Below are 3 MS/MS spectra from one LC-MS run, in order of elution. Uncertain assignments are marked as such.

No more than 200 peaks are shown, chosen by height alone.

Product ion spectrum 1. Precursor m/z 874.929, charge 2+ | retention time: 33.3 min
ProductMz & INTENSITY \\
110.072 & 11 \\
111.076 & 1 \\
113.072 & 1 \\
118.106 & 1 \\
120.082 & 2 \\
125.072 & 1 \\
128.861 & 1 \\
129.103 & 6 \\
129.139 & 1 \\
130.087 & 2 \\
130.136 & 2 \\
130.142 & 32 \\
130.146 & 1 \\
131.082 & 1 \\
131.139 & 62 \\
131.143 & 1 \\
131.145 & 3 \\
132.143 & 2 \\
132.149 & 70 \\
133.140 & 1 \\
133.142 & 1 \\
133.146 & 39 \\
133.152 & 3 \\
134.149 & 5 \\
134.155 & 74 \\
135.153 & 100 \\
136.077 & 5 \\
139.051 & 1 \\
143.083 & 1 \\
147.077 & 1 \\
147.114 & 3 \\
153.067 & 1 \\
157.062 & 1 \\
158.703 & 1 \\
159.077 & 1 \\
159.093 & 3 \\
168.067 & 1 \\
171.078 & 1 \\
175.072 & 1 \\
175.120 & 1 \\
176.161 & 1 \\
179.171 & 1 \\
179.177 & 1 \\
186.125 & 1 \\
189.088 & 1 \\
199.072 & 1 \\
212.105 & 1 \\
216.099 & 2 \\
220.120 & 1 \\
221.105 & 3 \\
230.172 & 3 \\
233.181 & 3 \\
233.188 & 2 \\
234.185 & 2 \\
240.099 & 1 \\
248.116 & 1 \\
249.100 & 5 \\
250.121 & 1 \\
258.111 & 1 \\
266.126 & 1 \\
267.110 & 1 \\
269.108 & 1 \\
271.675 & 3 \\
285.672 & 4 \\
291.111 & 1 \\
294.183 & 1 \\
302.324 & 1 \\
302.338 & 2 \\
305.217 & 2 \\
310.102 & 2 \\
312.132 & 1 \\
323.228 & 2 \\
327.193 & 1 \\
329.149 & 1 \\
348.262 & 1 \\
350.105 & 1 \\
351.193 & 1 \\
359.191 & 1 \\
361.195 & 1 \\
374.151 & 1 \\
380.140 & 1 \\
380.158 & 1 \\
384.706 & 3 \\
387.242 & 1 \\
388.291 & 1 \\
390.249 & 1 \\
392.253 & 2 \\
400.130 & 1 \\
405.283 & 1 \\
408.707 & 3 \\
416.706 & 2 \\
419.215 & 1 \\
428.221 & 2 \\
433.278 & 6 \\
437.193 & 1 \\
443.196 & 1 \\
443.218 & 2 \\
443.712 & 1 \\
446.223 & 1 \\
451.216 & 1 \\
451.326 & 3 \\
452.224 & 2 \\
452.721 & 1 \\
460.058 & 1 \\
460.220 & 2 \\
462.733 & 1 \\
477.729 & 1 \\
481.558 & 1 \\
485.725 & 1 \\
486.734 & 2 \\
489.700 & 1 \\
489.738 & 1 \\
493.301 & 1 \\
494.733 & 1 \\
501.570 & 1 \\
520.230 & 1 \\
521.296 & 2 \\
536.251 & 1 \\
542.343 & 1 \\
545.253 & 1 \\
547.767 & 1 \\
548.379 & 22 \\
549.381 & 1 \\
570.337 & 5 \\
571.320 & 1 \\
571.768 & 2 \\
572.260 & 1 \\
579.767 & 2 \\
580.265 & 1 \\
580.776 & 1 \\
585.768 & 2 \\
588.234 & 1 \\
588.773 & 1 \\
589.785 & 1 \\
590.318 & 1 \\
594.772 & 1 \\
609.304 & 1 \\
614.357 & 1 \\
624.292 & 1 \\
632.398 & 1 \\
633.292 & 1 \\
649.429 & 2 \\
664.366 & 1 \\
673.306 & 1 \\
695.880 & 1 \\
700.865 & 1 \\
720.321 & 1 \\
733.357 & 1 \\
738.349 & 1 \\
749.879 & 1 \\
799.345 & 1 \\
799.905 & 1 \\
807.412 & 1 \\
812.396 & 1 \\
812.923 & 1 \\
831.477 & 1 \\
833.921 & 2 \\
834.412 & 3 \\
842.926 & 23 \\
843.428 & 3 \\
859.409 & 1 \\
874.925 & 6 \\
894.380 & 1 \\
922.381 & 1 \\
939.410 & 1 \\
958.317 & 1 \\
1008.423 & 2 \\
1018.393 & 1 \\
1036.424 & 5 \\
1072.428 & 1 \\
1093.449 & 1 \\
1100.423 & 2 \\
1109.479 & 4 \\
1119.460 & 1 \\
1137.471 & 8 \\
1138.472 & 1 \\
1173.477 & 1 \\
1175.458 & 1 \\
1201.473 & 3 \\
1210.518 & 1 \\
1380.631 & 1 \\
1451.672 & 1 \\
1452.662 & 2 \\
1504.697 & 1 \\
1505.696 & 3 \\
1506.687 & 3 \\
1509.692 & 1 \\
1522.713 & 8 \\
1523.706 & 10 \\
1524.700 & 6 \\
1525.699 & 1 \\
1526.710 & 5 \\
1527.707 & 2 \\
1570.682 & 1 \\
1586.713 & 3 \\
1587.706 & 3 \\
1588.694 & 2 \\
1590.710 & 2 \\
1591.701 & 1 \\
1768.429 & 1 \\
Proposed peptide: no confident match

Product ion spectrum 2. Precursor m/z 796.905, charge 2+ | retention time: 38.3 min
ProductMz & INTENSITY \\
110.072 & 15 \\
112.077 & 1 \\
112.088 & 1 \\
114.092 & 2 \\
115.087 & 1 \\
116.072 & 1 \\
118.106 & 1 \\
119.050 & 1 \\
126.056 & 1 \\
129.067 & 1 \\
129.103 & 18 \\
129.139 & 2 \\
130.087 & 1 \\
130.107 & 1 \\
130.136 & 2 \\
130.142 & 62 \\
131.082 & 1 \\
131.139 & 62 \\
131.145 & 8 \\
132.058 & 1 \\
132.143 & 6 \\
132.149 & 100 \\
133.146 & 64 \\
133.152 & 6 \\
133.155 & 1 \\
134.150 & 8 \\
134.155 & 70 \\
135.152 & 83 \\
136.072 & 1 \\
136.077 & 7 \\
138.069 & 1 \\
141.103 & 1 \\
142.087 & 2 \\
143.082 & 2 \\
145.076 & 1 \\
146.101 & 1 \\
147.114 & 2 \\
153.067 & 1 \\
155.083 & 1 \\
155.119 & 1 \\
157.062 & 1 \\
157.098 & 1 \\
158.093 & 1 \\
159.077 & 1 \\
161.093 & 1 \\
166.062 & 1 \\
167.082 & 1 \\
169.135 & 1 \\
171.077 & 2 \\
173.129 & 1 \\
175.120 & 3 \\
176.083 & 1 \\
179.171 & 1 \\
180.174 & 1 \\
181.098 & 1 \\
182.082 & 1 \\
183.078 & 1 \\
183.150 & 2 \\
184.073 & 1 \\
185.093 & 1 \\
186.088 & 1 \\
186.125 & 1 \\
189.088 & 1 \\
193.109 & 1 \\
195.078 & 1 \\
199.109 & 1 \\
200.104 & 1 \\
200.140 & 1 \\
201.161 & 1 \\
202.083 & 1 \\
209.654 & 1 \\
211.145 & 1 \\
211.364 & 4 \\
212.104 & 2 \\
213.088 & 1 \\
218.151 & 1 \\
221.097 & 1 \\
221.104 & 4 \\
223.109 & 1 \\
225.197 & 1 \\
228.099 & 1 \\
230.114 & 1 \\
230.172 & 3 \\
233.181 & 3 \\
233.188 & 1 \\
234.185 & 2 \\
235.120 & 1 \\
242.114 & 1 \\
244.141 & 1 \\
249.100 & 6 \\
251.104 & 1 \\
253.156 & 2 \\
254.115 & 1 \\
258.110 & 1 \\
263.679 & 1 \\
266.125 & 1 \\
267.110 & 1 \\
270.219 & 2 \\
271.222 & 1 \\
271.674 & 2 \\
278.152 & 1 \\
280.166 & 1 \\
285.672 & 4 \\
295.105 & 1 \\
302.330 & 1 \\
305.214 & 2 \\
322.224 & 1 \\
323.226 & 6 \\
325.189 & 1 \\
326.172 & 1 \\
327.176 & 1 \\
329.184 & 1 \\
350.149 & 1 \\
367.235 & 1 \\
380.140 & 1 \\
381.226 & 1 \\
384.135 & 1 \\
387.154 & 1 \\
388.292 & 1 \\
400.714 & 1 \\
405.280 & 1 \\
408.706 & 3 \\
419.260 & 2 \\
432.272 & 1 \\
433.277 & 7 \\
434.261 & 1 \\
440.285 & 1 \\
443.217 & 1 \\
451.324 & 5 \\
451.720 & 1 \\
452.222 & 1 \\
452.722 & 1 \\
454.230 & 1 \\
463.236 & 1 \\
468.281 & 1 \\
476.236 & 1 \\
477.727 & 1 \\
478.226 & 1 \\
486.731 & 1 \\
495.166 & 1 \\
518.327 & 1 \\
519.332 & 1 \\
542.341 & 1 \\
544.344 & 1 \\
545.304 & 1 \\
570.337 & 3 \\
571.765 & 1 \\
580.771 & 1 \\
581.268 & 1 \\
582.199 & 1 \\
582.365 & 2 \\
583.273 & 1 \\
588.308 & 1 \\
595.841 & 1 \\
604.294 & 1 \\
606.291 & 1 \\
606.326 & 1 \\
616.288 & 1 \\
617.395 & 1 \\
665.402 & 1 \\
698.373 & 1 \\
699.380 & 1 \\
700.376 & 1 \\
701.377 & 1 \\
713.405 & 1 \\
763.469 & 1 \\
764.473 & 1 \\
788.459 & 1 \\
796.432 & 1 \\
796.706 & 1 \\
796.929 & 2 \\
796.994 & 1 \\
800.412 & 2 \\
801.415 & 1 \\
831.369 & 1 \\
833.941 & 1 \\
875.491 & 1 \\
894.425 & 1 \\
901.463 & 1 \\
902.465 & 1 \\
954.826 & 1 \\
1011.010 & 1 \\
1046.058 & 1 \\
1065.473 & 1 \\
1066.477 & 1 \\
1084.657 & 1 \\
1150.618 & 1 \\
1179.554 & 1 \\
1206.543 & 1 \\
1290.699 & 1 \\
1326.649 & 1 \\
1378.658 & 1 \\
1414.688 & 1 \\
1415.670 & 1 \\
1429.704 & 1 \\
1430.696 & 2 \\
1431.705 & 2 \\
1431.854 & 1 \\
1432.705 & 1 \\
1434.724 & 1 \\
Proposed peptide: no reliable match

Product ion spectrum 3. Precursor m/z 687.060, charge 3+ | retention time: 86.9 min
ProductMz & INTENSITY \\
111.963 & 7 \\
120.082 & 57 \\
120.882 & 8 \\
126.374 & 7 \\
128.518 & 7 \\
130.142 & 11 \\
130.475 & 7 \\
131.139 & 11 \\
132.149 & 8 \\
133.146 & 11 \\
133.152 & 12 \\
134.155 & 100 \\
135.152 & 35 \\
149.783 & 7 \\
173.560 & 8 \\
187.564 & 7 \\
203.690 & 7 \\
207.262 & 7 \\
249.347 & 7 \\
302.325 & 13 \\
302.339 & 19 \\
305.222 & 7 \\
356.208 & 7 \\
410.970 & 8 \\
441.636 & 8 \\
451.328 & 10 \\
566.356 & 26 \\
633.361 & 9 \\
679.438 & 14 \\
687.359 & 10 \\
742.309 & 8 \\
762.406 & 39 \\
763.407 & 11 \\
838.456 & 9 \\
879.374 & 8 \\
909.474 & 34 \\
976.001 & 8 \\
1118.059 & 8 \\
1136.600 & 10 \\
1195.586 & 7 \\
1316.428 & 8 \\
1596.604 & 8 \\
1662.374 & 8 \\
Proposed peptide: (+304.21)-VDNEFLNMLLDK(+304.21) (0.95)
Fragment assignments:
- 120.082: Imm-F
- 130.142: tag reporter
- 131.139: tag reporter
- 132.149: tag reporter
- 133.146: tag reporter
- 133.152: tag reporter
- 134.155: tag reporter
- 135.152: tag reporter
- 451.328: y1
- 566.356: y2
- 633.361: b3
- 679.438: y3
- 762.406: b4
- 763.407: b4 iso1
- 909.474: b5
- 1136.600: b7

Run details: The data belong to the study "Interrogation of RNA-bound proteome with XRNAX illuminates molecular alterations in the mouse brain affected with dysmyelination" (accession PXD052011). This one is from Mus musculus. Experimental condition: material: whole brain. The proteins were cleaved with trypsin. The mass spectrometer used was Q Exactive HF-X, with HCD as the fragmentation method.